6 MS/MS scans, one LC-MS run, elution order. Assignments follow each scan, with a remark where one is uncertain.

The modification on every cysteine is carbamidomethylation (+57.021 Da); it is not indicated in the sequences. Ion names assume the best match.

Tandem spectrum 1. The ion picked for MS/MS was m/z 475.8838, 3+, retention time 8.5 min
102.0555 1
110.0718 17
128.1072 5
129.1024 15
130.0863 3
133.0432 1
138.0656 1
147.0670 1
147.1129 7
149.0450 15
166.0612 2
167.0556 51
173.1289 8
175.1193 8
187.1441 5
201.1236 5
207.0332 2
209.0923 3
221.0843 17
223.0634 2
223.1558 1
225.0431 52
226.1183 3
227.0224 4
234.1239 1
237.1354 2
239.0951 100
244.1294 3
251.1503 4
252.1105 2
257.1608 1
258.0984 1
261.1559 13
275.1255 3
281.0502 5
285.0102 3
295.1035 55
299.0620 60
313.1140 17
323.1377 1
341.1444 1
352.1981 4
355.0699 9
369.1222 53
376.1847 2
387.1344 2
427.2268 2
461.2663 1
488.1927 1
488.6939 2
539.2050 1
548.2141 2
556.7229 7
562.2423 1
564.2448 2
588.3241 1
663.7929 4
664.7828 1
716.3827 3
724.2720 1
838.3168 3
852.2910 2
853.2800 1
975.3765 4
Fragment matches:
y1+	147.1129
y2+	261.1559
y3+	376.1847
y5+	564.2448
y6+	724.2720
y7+	838.3168
y8+	975.3765
y8++	488.1927
y9++	556.7229
y11++	663.7929
b2+	201.1236
b5+	588.3241
y1-H2O+	129.1024
y1-NH3+	130.0863
y2-NH3+	244.1294
y9-NH3++	548.2141
a2+	173.1289
imm. H	110.0718
imm. C(cam)	133.0432
y8++ isotope	488.6939
Shortlist: {"VTIHHNCGMDNK": "90%"}

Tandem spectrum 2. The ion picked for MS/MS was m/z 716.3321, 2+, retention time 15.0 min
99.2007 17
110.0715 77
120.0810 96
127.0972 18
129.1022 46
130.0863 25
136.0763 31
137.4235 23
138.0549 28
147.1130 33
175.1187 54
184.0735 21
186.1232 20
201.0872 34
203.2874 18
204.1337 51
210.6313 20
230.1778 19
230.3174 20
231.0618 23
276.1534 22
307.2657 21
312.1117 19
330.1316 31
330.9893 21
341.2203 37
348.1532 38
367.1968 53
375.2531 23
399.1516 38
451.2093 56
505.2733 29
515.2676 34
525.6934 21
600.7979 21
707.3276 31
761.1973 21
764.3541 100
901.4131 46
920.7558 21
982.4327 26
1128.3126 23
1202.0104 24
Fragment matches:
y1+	175.1187
y5+	505.2733
y7+	707.3276
y8+	764.3541
y9+	901.4131
y9++	451.2093
y12++	600.7979
b2+	231.0618
b3+	330.1316
b4-H2O+	399.1516
imm. H	110.0715
Shortlist: {"DDVSLHGSDATSAR selected as M+1": "99%"}

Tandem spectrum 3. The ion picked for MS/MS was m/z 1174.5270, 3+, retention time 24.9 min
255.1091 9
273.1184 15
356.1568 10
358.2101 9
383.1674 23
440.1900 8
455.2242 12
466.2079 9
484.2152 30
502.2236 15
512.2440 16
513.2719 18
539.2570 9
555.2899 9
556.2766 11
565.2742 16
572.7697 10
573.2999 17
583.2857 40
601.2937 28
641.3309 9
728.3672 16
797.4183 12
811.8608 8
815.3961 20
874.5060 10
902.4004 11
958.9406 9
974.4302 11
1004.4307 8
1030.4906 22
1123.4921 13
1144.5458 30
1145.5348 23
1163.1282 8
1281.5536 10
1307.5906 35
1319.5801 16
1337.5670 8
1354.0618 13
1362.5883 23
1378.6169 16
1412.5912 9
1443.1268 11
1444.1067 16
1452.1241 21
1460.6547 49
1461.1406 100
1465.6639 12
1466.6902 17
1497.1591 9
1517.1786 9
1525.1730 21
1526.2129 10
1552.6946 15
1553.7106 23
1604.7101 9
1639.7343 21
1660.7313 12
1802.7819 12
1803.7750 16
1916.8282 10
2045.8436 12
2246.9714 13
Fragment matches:
y4+	513.2719
y5+	641.3309
y6+	728.3672
y7+	815.3961
y9+	1030.4906
y10+	1144.5458
y10++	572.7697
y11+	1307.5906
y12+	1378.6169
y13+	1465.6639
y14+	1552.6946
y15+	1639.7343
y16+	1802.7819
y17+	1916.8282
y17++	958.9406
y20++	1123.4921
y24++	1362.5883
y26++	1460.6547
y32++	1660.7313
b8+	601.2937
b10+	797.4183
b17+	1604.7101
y3-H2O+	358.2101
y15-NH3++	811.8608
y24-NH3++	1354.0618
y26-NH3++	1452.1241
b6-H2O+	455.2242
b7-H2O+	512.2440
b8-H2O+	583.2857
a8+	573.2999
internal TGGG	273.1184
internal SSQH	440.1900
y14+ isotope	1553.7106
y16+ isotope	1803.7750
Shortlist: {"VTGGGTGAPVSNNYSNQNYSSSAYNSQSSQHQTK selected as M+1": "80%"}

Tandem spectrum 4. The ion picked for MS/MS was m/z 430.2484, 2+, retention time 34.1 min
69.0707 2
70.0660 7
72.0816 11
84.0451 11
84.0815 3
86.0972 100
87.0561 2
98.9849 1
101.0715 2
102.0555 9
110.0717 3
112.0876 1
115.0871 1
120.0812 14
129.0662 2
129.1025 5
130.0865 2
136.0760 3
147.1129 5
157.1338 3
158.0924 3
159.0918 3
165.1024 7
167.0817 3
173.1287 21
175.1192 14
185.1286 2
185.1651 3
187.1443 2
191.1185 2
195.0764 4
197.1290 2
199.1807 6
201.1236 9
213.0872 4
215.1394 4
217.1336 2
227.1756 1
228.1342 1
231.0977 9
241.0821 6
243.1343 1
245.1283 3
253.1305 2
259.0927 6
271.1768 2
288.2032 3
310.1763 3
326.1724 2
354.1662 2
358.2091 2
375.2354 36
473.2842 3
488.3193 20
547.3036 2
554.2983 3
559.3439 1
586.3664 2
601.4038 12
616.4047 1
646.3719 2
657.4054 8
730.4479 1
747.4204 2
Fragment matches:
y1+	175.1192
y2+	288.2032
y3+	375.2354
y4+	488.3193
y5+	601.4038
y6+	730.4479
b2+	259.0927
y1-NH3+	158.0924
y2-NH3+	271.1768
y3-NH3+	358.2091
b2-H2O+	241.0821
b3-H2O+	354.1662
a1+	102.0555
a2+	231.0977
internal IS-CO	173.1287
internal LI-CO	199.1807
internal IS	201.1236
internal EL-CO	215.1394
internal LI	227.1756
internal EL	243.1343
imm. E-H2O	84.0451
imm. L/I	86.0972
imm. R-NH3	112.0876
Shortlist: {"EELISIR": "98%"}

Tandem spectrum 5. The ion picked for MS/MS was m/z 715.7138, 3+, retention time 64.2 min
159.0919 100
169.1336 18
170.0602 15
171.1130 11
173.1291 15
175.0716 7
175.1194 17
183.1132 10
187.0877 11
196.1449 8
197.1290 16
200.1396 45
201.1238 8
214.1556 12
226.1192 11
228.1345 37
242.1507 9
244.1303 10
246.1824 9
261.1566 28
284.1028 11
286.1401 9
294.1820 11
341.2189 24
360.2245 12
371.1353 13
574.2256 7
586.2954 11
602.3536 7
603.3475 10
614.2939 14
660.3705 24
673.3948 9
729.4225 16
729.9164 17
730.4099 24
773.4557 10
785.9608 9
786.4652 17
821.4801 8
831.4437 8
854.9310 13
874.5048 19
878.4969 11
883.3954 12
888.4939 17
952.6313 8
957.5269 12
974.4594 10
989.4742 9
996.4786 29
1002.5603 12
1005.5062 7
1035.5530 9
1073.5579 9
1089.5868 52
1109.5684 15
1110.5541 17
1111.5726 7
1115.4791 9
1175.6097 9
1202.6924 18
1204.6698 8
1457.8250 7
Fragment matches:
y2+	261.1566
y3+	360.2245
y8+	952.6313
y12+	1457.8250
y12++	729.4225
y13++	785.9608
y14++	821.4801
y15++	878.4969
b5+	574.2256
y2-NH3+	244.1303
b3-H2O+	371.1353
a2+	175.0716
imm. W	159.0919
y13++ isotope	786.4652
Shortlist: {"DSWNALNNNYLRPILVNK selected as M+1": "90%"}

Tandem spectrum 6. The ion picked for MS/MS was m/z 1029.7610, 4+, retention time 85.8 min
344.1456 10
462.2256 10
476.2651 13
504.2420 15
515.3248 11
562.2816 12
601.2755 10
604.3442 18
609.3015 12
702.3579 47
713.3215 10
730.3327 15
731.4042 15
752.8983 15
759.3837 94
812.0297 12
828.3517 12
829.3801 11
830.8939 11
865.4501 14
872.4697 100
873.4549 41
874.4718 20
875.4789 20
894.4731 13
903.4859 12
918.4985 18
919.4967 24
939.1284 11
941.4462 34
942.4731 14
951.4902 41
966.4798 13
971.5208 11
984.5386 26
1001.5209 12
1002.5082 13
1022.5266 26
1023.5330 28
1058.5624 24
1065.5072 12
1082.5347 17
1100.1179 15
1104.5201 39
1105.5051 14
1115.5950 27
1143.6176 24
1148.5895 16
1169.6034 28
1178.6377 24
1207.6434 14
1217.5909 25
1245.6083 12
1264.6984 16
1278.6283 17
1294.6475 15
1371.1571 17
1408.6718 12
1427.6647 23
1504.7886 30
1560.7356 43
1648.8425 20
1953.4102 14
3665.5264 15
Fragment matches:
y4+	476.2651
y6+	702.3579
y7+	759.3837
y8+	872.4697
y9+	971.5208
y10+	1058.5624
y11+	1115.5950
y14+	1504.7886
y14++	752.8983
y16+	1648.8425
y17++	874.4718
y25++	1278.6283
b4+	462.2256
b7+	828.3517
b8+	941.4462
b9+	1104.5201
b10+	1217.5909
b10++	609.3015
b13+	1560.7356
b14++	829.3801
b26++	1427.6647
y12-NH3+	1245.6083
y17-H2O++	865.4501
internal LDD	344.1456
Shortlist: {"AVYQNHDIYLLDDPMSAVDAHVGSQ[Deamidated]LFGSVIGPEGMLR": "80%", "AVYQNHDIYLLDDPMSAVDAHVGSQLFGSVIGPEGMLR selected as M+1": "5%"}

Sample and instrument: The runs appear to be proteomic (1 µg total) injections of what may be sand samples, possibly extracted with acetic acid. They fall into two groups (e1 and e2) with three runs each. The protease here was trypsin. The technique used to fragment the peptides was HCD.